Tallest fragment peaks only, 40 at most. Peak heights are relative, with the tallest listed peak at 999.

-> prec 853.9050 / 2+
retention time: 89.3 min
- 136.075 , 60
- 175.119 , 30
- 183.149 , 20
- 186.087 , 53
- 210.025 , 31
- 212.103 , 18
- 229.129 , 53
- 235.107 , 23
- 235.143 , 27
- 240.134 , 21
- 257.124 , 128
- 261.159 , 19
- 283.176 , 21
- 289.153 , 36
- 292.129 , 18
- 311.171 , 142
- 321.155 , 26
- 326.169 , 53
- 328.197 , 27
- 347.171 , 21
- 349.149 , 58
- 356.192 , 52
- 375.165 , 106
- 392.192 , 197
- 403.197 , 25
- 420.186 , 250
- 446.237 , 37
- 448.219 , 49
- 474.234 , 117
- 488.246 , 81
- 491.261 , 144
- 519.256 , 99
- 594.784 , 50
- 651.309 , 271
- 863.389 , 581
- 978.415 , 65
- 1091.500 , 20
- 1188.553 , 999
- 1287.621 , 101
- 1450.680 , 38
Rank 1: AGGAYVPLDPDYPSER (prob. 99%)
Chemical formula: C76H111N19O26
Precursor mass error: +0.4 ppm
Cleavages seen: 10 of 15
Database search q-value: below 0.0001
Source protein: PvdL (pvdL, Q9I157)
Protein positions: 1201-1216
Species: Pseudomonas aeruginosa
Residues the ladder does not order: A1-G3, P10-D11, P13-E15
Identified fragments:
ion	m/z
y1	175.119
y4	488.246
y5	651.309
y7	863.389
y8	978.415
y9	1091.500
y10	1188.553
y10 2+	594.784
y11	1287.621
y12	1450.680
b3	186.087
b4	257.124
b5	420.186
b6	519.256
a4	229.129
a5	392.192
a6	491.261
int. AY	235.107
int. GAY	292.129
int. PLD	326.169
int. GGAY	349.149
immonium Y	136.075

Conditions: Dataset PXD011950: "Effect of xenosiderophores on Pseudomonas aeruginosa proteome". The origin of the sample is Pseudomonas aeruginosa PAO1. The study asks how Pseudomonas aeruginosa changes its proteome when it senses siderophores made by other microbes (xenosiderophores). PAO1 was grown under iron starvation with or without different xenosiderophores, and cell lysates were analysed by shotgun proteomics in biological triplicates. Sample details: strain: PAO1; material: cell lysate; medium: iron-starvation medium. Protein digestion was performed with trypsin. Instrument for these spectra: Q Exactive.